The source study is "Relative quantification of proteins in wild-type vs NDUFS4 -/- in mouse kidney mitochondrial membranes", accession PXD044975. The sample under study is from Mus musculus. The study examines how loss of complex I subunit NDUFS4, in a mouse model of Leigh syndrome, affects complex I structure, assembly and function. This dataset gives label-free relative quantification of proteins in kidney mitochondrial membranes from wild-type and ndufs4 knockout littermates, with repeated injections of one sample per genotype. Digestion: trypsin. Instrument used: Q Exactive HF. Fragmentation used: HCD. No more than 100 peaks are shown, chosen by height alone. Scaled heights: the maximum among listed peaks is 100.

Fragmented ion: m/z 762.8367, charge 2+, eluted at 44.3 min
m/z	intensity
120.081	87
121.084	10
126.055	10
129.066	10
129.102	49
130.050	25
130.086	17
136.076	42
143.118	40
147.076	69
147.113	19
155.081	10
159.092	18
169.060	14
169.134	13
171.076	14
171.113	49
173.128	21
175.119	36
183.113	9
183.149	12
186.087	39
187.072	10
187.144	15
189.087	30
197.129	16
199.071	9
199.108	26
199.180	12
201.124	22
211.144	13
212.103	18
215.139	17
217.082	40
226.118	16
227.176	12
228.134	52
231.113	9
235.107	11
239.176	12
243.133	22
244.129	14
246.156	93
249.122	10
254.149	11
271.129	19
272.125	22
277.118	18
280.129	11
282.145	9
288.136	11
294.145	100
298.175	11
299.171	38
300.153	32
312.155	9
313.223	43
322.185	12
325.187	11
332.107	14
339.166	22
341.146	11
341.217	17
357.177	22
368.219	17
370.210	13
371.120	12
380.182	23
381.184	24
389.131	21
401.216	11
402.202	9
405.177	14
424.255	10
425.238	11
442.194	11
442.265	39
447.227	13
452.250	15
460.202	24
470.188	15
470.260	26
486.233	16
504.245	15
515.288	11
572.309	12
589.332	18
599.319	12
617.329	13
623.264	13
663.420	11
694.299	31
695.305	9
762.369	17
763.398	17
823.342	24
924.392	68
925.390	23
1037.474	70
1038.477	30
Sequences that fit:
1. SEDGVLTEAMMDAR | confident
Modified residues: none
Error: -0.5 ppm
Bonds covered: 10 of 13
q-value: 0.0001
Protein: ATPase family AAA domain-containing protein 3A (Atad3a, Q925I1)
Location: 543-556
Organism: Mus musculus
Measured neutral mass: 1523.659 Da
Peptide ends: one end was not made by the enzyme
Assignments: y1 +R 175.12, y2 +A 246.16, y5 +MMD 623.26, y6 +A 694.30, y7 +E 823.34, y8 +T 924.39, y9 +L 1037.47, b2 +SE 217.08, b3 +D 332.11, b4 +G 389.13, b2-H2O 199.07, b4-H2O 371.12, b5-H2O 470.19, a2 189.09, int. DGV 272.13, y6 isotope 695.31, y8 isotope 925.39, y9 isotope 1038.48